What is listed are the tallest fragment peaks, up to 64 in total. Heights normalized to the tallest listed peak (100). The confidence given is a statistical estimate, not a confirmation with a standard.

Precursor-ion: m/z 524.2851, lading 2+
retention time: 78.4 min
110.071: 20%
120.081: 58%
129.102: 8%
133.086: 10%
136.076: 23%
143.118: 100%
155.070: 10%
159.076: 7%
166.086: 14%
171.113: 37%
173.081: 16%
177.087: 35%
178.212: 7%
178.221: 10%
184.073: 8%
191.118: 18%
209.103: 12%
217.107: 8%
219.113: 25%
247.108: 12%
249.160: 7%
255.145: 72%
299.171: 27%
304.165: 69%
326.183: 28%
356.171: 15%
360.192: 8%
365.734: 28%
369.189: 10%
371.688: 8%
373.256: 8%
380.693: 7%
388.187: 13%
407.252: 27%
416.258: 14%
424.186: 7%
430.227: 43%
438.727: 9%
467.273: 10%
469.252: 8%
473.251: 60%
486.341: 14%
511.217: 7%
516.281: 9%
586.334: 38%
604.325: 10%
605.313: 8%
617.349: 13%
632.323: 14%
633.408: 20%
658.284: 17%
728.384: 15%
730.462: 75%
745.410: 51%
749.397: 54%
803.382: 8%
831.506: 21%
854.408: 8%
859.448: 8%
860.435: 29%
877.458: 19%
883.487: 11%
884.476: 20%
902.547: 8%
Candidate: GLQYIFAHV
Est. probability: 99%
Lower-ranked matches: none
Theoretical neutral mass: 1046.5549 Da
Mass error: +0.7 ppm
Cleavages seen: 6 of 8
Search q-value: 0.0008
Source protein: Pre-mRNA-processing-splicing factor 8 (PRPF8, Q6P2Q9)
Residues: 577-585
Species: Homo sapiens
Neutral mass: 1046.556 Da
Annotation:
y2 255.145
y3 326.183
y4 473.251
y5 586.334
y6 749.397
y7 877.458
b2 171.113
b3 299.171
y7-NH3 860.435
a2 143.118
int FA-CO 191.118
int AH 209.103
int FA 219.113
int FAH 356.171
int IFAH 469.252
immonium H 110.071
immonium F 120.081
immonium Y 136.076

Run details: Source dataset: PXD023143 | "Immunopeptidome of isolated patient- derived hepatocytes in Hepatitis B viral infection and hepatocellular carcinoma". The sample was prepared from Homo sapiens. Sample conditions: extract: HLA-I bound peptides (immunoprecipitation). The spectra come from peptides that were not subjected to protease digestion. Spectra were acquired by HCD fragmentation; the instrument was Orbitrap Fusion Lumos.